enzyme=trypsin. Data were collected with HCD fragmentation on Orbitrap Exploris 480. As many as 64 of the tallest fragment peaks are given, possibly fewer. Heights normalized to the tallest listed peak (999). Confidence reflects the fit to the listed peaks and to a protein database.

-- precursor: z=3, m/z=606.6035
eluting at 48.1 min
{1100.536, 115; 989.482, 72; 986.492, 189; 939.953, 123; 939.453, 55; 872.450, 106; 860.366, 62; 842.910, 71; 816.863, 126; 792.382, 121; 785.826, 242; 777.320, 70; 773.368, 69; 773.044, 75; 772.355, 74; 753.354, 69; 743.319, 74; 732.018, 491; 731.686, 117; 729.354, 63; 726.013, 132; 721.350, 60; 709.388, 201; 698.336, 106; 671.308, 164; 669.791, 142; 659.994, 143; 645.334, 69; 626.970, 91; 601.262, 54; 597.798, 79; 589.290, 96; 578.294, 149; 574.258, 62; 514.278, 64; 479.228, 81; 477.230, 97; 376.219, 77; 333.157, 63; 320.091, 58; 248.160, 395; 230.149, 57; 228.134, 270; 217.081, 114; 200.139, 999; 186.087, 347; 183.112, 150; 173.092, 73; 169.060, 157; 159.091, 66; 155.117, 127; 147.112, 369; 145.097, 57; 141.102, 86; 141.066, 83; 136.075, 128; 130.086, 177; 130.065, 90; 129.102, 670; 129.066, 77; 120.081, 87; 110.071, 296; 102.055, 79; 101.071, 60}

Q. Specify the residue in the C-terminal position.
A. Residue: lysine (K).

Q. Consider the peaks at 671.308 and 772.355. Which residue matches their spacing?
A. Observed difference: 101.047. Matching residue: threonine (T). Residue mass: 101.048.

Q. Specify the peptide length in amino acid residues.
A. Number of residues: 16.

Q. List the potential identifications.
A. GQFFHENWTGHGGDTK - 0.99

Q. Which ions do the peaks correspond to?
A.
101.071  imm. Q
102.055  imm. E
110.071  imm. H
120.081  imm. F
129.102  y1-H2O+
130.086  y1-NH3+
147.112  y1+
159.091  imm. W
169.060  b2-NH3+
173.092  y3-H2O++
186.087  b2+
230.149  y2-H2O+
248.160  y2+
333.157  b3+
477.230  y5+
574.258  b9++
601.262  y11++
669.791  y12++
671.308  y7+
743.319  y13++
772.355  y8+
777.320  b14-NH3++
785.826  b14++
816.863  y14++
860.366  b7+
Further peaks fit a co-eluting peptide: INNYGYITQK (2+), giving b2+ 228.134, y3+ 376.219, y6+ 709.388, y7+ 872.450, b8+ 939.453, y8+ 986.492, y9+ 1100.536